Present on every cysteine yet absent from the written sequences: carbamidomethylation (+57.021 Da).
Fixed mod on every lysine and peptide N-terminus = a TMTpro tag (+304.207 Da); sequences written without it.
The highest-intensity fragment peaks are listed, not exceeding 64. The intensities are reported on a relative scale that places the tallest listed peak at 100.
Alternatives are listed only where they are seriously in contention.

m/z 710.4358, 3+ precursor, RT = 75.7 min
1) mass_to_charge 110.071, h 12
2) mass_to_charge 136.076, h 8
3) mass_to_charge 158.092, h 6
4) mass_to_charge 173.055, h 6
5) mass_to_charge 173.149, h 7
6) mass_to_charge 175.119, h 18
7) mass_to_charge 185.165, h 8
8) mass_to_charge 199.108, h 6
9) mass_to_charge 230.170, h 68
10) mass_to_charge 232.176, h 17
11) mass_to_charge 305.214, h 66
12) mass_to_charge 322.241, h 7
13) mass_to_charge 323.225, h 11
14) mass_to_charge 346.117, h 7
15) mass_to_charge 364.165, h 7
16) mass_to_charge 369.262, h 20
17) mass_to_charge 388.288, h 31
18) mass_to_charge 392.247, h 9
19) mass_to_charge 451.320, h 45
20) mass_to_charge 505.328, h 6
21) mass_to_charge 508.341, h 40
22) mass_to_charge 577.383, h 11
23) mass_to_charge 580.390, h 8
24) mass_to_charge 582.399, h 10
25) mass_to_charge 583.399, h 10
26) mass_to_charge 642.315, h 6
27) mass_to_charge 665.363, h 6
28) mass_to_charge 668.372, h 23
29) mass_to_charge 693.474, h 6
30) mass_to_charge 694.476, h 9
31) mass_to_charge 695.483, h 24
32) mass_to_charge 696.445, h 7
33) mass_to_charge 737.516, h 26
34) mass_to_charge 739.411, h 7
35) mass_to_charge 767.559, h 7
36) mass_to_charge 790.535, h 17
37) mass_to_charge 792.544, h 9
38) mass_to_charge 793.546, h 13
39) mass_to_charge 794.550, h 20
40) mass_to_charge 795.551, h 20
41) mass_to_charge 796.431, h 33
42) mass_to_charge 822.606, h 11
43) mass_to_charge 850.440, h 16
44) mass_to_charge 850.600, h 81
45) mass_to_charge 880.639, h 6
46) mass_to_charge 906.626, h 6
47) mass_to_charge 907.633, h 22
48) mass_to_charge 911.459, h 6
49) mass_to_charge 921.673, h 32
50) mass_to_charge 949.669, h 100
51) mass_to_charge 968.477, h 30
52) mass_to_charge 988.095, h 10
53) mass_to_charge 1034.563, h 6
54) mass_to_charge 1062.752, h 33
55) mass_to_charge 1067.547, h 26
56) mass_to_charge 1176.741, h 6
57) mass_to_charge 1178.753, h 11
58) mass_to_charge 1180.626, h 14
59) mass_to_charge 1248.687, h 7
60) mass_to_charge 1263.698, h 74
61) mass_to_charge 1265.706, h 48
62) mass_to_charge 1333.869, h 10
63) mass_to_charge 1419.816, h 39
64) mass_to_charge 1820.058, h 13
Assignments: 949.669 = b3+ | 850.600 = b2+ | 305.214 = tag ion | 451.320 = y1+ | 508.341 = y2+ | 1062.752 = b4+ | 796.431 = y5+ | 921.673 = a3+ | 968.477 = y7+ | 737.516 = b1+ | 1067.547 = y8+ | 668.372 = y3+ | 369.262 = b1++ | 1180.626 = y9+ | 822.606 = a2+ | 1333.869 = b7+ | 739.411 = y4+ | 346.117 = int GACG | 173.055 = int GD | 911.459 = y6+
Candidate: KLVIVGDGACGK, probability 99%
Precursor mass error: -0.2 ppm
Explained intensity: 48%
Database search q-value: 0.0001
Neutral mass: 2128.286 Da

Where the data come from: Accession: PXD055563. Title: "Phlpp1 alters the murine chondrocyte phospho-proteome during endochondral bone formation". The sample comes from Mus musculus. Sample conditions: material: chondrocytes; extract: total protein (unenriched); fraction: 08. Digestion protease: trypsin. The experiment used Orbitrap Fusion Lumos as its mass spectrometer.